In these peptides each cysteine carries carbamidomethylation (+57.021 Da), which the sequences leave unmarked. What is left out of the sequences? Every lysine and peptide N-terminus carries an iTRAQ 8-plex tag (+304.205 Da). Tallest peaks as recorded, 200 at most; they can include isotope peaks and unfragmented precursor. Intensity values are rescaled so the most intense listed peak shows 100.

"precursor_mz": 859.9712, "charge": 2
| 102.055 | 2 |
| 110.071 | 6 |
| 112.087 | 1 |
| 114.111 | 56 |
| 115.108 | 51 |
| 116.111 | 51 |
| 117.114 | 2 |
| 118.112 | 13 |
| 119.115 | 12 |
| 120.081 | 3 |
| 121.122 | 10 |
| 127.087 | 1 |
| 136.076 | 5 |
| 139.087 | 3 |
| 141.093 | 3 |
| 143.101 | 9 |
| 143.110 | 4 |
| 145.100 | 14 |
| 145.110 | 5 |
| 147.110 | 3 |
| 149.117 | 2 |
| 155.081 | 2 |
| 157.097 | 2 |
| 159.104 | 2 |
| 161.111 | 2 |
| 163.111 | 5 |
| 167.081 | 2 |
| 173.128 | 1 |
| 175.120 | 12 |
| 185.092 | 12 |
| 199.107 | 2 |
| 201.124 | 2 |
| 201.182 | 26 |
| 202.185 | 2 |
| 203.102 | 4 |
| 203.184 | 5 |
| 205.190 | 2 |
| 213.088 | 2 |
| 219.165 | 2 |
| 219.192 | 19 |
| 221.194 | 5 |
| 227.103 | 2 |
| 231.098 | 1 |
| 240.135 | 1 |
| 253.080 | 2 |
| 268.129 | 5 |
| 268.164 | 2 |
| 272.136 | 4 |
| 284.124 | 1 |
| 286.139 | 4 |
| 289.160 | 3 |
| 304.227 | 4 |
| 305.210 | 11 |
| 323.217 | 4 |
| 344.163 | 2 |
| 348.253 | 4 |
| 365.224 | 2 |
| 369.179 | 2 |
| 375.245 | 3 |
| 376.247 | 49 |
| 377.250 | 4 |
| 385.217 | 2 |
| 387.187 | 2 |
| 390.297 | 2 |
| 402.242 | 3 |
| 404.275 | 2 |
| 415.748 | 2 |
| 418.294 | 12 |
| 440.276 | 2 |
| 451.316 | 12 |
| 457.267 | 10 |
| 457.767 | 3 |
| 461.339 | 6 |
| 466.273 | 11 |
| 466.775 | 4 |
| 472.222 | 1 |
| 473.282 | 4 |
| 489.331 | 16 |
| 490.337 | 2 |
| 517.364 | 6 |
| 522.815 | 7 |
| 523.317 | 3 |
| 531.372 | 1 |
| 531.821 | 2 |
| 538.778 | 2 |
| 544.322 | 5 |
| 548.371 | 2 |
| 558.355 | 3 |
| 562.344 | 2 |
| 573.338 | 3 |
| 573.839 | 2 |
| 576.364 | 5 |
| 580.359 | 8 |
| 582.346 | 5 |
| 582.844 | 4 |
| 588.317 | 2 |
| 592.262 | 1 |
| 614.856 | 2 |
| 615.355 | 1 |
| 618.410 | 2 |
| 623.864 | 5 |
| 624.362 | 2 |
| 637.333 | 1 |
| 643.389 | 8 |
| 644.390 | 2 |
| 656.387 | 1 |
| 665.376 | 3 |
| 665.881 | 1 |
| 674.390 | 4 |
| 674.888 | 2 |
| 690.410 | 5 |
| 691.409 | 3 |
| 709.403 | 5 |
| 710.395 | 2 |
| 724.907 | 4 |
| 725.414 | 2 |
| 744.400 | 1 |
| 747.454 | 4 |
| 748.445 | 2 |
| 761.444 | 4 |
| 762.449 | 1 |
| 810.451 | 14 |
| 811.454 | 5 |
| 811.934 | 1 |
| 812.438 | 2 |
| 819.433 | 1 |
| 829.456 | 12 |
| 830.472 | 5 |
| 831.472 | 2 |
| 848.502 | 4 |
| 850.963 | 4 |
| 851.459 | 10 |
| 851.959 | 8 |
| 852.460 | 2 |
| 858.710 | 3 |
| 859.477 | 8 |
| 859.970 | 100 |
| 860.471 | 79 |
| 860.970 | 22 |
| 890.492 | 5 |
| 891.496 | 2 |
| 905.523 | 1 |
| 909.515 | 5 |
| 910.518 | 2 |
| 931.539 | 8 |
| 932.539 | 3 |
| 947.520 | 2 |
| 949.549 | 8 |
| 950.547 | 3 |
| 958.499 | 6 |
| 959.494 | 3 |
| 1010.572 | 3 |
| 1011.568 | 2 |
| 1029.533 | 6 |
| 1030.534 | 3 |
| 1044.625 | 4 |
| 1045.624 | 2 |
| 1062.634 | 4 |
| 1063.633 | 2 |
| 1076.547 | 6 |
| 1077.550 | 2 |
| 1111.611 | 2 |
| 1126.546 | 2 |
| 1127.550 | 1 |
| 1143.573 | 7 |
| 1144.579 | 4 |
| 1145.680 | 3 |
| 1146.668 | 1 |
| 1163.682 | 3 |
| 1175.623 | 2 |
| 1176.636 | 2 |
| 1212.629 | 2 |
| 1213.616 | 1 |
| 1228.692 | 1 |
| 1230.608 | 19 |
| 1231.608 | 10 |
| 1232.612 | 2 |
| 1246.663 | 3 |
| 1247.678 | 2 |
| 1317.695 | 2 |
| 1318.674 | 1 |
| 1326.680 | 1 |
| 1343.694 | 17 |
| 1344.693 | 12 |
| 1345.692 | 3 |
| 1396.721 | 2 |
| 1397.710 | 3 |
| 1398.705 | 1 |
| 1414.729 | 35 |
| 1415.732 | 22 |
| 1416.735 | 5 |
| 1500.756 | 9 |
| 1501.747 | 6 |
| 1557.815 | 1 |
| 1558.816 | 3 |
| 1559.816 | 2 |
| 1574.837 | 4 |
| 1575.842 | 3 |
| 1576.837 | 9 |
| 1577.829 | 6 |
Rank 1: ALSNAEGEVAALNR
Posterior probability: 99%
Elemental formula: C65[13C]7H123N22[15N]O25
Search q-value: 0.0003
Protein: Lit v 1 tropomyosin (B4YAH6)
Protein's organism: Penaeus vannamei
Neutral mass: 1717.928 Da
Stretches of unproven order: none
Fragment ions:
102.055 immonium E
112.087 immonium R-NH3
114.111 tag reporter
115.108 tag reporter
116.111 tag reporter
117.114 tag reporter
118.112 tag reporter
119.115 tag reporter
121.122 tag reporter
175.120 y1
268.129 internal-GEV-H2O
272.136 y2-NH3
286.139 internal-GEV
289.160 y2
348.253 a1
376.247 b1
377.250 b1 M+1
385.217 y3-NH3
402.242 y3
461.339 a2
473.282 y4
489.331 b2
490.337 b2 M+1
544.322 y5
548.371 a3
558.355 b3-H2O
576.364 b3
643.389 y6
644.390 y6 M+1
690.410 b4
691.409 b4 M+1
761.444 b5
762.449 b5 M+1
812.438 y8-NH3
829.456 y8
850.963 p-H2O^2+
851.459 p-NH3^2+
851.959 p-NH3^2+ M+1
852.460 p-NH3^2+ M+2
859.970 p^2+
860.471 p^2+ M+1
860.970 p^2+ M+2
890.492 b6
891.496 b6 M+1
947.520 b7
958.499 y9
959.494 y9 M+1
1029.533 y10
1030.534 y10 M+1
1076.547 b8
1077.550 b8 M+1
1126.546 y11-NH3
1127.550 y11-NH3 M+1
1143.573 y11
1144.579 y11 M+1
1175.623 b9
1230.608 y12
1231.608 y12 M+1
1232.612 y12 M+2
1246.663 b10
1317.695 b11
1326.680 y13-NH3
1343.694 y13
1344.693 y13 M+1
1345.692 y13 M+2
Likely also present: IVTETTITTTTTTVTEEK (3+, m/z 859.81): y1 451.316, b2 517.364, y2 580.359, b3 618.410, y3 709.403, b4 747.454, y4 810.451, b5 848.502, y5 909.515, b6 949.549, y6 1010.572, b7 1062.634, y7 1111.611, b8 1163.682

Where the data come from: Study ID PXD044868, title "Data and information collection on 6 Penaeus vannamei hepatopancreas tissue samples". Species of origin: Penaeus vannamei. Recorded for this sample: material: hepatopancreas; treatment: white spot syndrome virus infection; time: 12 h post infection. The protein sample was treated with trypsin for digestion. Data were collected on Q Exactive HF.